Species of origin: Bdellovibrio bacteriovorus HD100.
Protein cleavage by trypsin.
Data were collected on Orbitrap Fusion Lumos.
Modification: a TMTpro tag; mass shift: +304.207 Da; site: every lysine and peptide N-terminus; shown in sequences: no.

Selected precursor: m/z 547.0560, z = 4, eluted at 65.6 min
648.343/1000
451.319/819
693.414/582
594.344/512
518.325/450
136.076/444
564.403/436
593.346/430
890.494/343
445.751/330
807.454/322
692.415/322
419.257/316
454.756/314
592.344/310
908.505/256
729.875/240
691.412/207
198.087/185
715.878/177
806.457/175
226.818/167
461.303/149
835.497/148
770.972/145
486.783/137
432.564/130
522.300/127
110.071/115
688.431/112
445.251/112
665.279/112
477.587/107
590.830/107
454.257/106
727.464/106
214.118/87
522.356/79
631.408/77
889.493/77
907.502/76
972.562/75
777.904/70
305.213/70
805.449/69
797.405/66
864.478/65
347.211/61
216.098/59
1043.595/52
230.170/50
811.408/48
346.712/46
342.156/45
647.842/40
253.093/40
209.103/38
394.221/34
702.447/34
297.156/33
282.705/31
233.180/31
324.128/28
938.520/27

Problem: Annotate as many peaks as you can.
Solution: y1 +K (451.319), y2 +L (564.403), y2++ (282.705), y3 +Y (727.464), y10++ (777.904), b1 +N (419.257), b2 +V (518.325), b3 +L (631.408), b4 +G (688.431), b5 +F (835.497), b6 +H (972.562), b6++ (486.783), b7 +A (1043.595), b7++ (522.300), b8++ +H (590.830), b8+++ (394.221), b9++ +D (648.343), b9+++ (432.564), b10++ +Y (729.875), b11++ +Y (811.408), int(HA) (209.103), int(HD) (253.093), int(AHD) (324.128), int(GFH) (342.156), Imm-H (110.071), Imm-Y (136.076), cleaved tag (305.213)

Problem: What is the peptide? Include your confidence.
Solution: NVLGFHAHDYYLK
Match confidence: 99%

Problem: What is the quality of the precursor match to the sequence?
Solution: Calc. m/z 547.0567, error -1.3 ppm.

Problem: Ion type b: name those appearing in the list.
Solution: b1, b2, b3, b4, b5, b6, b7, b8, b9, b10 and b11.

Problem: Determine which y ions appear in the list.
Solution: y1, y2, y3 and y10.

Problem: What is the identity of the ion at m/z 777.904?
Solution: m/z 777.904 corresponds to y10++, i.e. the last 10 residues (GFHAHDYYLK), charge 2+.